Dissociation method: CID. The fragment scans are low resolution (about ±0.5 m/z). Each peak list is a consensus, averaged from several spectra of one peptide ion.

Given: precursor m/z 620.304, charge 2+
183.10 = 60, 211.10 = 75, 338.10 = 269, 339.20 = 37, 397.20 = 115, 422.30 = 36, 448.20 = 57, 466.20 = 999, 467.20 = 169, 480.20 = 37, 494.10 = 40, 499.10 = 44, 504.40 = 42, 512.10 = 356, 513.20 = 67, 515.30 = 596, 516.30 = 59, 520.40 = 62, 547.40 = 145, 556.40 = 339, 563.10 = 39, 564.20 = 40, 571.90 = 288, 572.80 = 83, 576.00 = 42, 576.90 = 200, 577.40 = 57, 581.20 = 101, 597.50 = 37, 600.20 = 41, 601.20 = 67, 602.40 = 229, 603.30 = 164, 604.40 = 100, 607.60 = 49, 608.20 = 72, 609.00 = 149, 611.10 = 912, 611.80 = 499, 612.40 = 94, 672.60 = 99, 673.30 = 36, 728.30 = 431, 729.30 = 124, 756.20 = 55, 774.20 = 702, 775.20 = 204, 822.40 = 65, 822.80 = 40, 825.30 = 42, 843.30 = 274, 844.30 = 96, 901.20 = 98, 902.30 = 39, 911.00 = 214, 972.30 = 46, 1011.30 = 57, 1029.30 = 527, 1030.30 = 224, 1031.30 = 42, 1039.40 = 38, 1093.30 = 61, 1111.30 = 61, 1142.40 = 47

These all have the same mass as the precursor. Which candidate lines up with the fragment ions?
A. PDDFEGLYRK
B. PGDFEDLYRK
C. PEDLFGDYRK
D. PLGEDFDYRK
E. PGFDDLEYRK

The answer is D. Matches among the b and y ions: 7 for A, 6 for B, 8 for C, 16 for D and 6 for E.

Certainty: 99%
Assignments: 183.10 (a2), 211.10 (b2), 397.20 (b4), 422.30 (y6++), 448.20 (y3-H2O), 466.20 (y3), 467.20 (y3 isotope), 494.10 (b5-H2O), 512.10 (b5), 513.20 (b5 isotope), 515.30 (y8++), 547.40 (b9++), 564.20 (y4-NH3), 571.90 (y9++), 581.20 (y4), 611.10 (p-H2O++), 728.30 (y5), 729.30 (y5 isotope), 756.20 (b7-H2O), 774.20 (b7), 775.20 (b7 isotope), 825.30 (y6-H2O), 843.30 (y6), 844.30 (y6 isotope), 972.30 (y7), 1011.30 (y8-H2O), 1029.30 (y8), 1030.30 (y8 isotope), 1093.30 (b9), 1142.40 (y9)